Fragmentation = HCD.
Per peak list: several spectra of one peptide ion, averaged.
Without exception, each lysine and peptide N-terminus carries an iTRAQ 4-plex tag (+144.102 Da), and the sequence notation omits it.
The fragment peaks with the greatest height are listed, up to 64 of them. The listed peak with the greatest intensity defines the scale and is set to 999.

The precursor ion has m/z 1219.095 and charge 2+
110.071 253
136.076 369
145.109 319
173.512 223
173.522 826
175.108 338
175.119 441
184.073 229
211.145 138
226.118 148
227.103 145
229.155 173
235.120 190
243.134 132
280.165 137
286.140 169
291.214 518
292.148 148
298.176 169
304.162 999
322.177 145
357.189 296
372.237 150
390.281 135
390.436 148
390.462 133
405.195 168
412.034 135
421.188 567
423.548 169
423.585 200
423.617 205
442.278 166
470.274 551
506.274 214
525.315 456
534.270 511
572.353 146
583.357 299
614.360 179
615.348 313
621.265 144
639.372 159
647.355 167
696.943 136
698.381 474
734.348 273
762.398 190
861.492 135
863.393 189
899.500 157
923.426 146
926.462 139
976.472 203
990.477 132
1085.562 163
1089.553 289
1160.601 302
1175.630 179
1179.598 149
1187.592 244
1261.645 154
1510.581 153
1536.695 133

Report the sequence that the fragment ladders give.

Neutral precursor mass: 2436.175 Da, from m/z 1219.095 at charge 2+.

From the C-terminus, the y series, with water plus one proton (19.018) as its origin:
y1 175.119: +156.101 = R
y2 304.162: +129.043 = E
y4 621.265: +317.103 = perhaps M + W (order unknown)
y5 734.348: +113.083 = L/I
y6 863.393: +129.045 = E
y7 976.472: +113.079 = L/I
y8 1089.553: +113.081 = L/I
y9 1160.601: +71.048 = A
y10 1261.645: +101.044 = T
Spacing between the final y ion and MH+: 1175.54 = a gap of unknown composition

b ions, from the N-terminus, starting at a proton (1.007):
b1 292.148: +291.141 = M(+15.99) with the terminal +144.10
b2 421.188: +129.040 = E
b3 534.270: +113.082 = L/I
b4 647.355: +113.085 = L/I
b? 990.477: +343.122 = a gap of unknown composition

Across the two ladders, b 990.477 to the complement of y 1261.645: 186.07 = W

That gives M(+15.99)ELL[343.122 Da]WTALLEL[317.103 Da]ER; these steps do not settle the rest. L = Leu or Ile.

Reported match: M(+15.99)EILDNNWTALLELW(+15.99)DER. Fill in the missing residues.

343.122: DNN, 343.113 by calculation
317.103: W(+15.99)D, 317.101 by calculation
Peptide mass: 2436.175 Da (calculated).

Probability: 0.99
Fragment matches: {"y2": 304.162, "b2": 421.188, "b3-CH4SO": 470.274, "b3": 534.270, "b5-CH4SO": 698.381, "y1": 175.119, "whole tag": 145.109, "y9": 1160.601, "b4-CH4SO": 583.357, "b2-CH4SO": 357.189, "y8": 1089.553, "y5": 734.348, "a3": 506.274, "y7": 976.472, "y6": 863.393, "b4": 647.355, "y10": 1261.645, "b1": 292.148, "y4": 621.265, "b7-CH4SO": 926.462, "b7": 990.477}